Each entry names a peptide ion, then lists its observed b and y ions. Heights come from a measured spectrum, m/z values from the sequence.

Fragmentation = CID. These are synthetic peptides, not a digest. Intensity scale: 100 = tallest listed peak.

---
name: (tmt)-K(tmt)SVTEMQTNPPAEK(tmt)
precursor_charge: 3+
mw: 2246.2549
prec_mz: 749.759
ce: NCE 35
mz: [337.21,376.28,385.73,387.27,437.79,442.76,502.31,505.32,567.83,576.36,587.43,622.83,631.86,673.41,674.46,682.39,737.87,739.41,770.46,773.53,787.93,874.58,884.50,936.50,985.55,1003.62,1113.61,1134.66,1244.65,1262.72,1363.77,1477.81]
intensity: [8,10,48,4,2,2,14,8,9,12,2,1,36,51,19,42,13,100,95,2,17,2,13,6,7,2,1,4,1,3,3,12]
annotation: ["y4++","y1","y5++","b3++","b4++","y6++","b5++","y2","b6++","y3","b1","y9++","b7++","y4","b2","b8++","y11++","b9++","y5","b3","b10++","b4","y6","b13++","y7","b5","y8","b6","y9","b7","b8","b9"]

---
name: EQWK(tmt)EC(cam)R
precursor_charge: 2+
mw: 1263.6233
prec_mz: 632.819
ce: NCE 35
mz: [258.11,335.15,401.23,411.23,444.19,464.19,465.75,504.27,545.76,568.30,801.45,821.45,930.49,1007.53,1090.52]
intensity: [6,80,3,10,20,5,3,25,15,100,14,5,53,5,20]
annotation: ["b2","y2","b4++","y4++","b3","y3","b5++","y5++","b6++","y6++","b4","y4","b5","y5","b6"]

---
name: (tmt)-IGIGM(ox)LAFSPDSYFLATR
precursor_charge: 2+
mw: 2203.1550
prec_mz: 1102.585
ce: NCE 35
mz: [513.36,857.45,901.54,1048.61,1069.53,1156.56,1303.63,1347.72,1374.67,1861.92]
intensity: [14,100,29,43,43,43,43,43,29,14]
annotation: ["b3","y7","b7","b8","y9","y10","y11","b11","y12","y17"]

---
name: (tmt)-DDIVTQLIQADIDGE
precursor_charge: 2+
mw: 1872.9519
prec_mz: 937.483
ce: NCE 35
mz: [320.11,345.20,433.19,460.22,548.22,573.31,619.26,672.38,747.32,773.42,860.40,901.48,973.48,1014.57,1101.54,1127.65,1202.59,1255.71,1301.66,1326.75,1441.77,1554.86]
intensity: [11,2,15,6,25,11,23,53,60,36,45,59,25,45,9,100,36,43,8,53,13,15]
annotation: ["y3","b1","y4","b2","y5","b3","y6","b4","y7","b5","y8","b6","y9","b7","y10","b8","y11","b9","y12","b10","b11","b12"]

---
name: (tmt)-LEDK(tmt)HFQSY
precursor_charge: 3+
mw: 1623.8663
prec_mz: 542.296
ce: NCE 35
mz: [182.08,269.11,397.17,472.30,519.78,587.32,614.86,678.89,681.30,722.40]
intensity: [8,8,8,38,49,38,100,36,3,10]
annotation: ["y1","y2","y3","b2","y6++","b3","b6++","b7++","y5","b8++"]

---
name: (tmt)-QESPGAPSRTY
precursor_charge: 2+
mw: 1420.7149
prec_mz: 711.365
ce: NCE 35
mz: [283.13,358.23,376.19,439.23,468.23,487.27,526.26,532.75,570.30,574.30,620.83,623.31,671.36,694.35,728.38,751.37,799.41,848.43,896.47,935.46,983.50,1064.50]
intensity: [3,35,1,3,2,82,3,2,63,62,30,36,9,20,19,9,100,73,2,90,9,38]
annotation: ["y2","b1","y7++","y3","y9++","b2","y4","y10++","b9++","b3","b10++","y5","b4","y6","b5","y7","b6","y8","b7","y9","b8","y10"]

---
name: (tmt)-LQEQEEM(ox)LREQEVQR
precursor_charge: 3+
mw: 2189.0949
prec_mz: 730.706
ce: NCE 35
mz: [402.25,600.36,602.81,667.33,857.46,894.94,944.49,986.50,1008.50]
intensity: [33,33,33,67,67,100,33,67,67]
annotation: ["y3","b3","y9++","y10++","b5","b12++","y7","b6","b14++"]

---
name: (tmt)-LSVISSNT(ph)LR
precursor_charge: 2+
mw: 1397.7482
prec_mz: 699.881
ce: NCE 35
mz: [288.20,343.25,430.29,435.71,469.22,485.24,528.76,529.35,583.26,642.44,670.29,729.47,757.32,816.50,870.41,930.55,969.48,1056.51,1111.56,1224.64]
intensity: [48,13,7,1,1,4,3,12,2,100,6,10,9,4,7,6,6,10,4,6]
annotation: ["y2","b1","b2","y7++","y3","y8++","y9++","b3","y4","b4","y5","b5","y6","b6","y7","b7","y8","y9","b8","b9"]

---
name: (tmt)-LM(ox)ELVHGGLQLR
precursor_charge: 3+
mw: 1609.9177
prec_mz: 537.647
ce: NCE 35
mz: [390.73,440.26,484.78,490.29,496.80,513.29,586.37,598.34,619.33,643.39,662.37,718.91,732.42,780.45,831.48]
intensity: [100,7,29,4,14,11,18,4,21,86,11,7,21,29,50]
annotation: ["y7++","y8++","b6++","b2","y9++","b7++","y5","b9++","b3","y6","b10++","b11++","b4","y7","b5"]

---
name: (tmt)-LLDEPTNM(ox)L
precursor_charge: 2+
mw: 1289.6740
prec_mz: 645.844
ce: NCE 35
mz: [279.14,343.25,393.18,456.34,571.37,591.28,700.41,720.32,835.35,898.51,948.43,1012.55]
intensity: [15,3,6,9,56,65,100,6,6,15,3,32]
annotation: ["y2","b1","y3","b2","b3","y5","b4","y6","y7","b6","y8","b7"]

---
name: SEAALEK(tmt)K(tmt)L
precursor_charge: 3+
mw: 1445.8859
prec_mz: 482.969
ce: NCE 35
mz: [217.08,288.12,359.16,423.81,472.24,488.33,489.36,544.88,580.39,601.28,615.91,658.40]
intensity: [15,13,19,40,17,30,36,42,38,11,100,11]
annotation: ["b2","b3","b4","y3++","b5","y4++","y2","y5++","y6++","b6","y7++","b8++"]

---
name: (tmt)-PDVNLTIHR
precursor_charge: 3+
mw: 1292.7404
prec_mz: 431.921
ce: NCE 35
mz: [156.59,175.12,213.13,263.66,312.18,320.20,377.22,425.26,426.76,442.25,484.27,526.31,541.32,560.32,639.39,655.36,753.44,768.45,852.51,869.49,982.58]
intensity: [1,8,4,13,25,12,11,24,100,27,2,58,16,11,11,50,2,10,4,2,1]
annotation: ["y2++","y1","y3++","y4++","y2","y5++","y6++","y3","y7++","b2","y8++","y4","b3","b8++","y5","b4","y6","b5","y7","b6","b7"]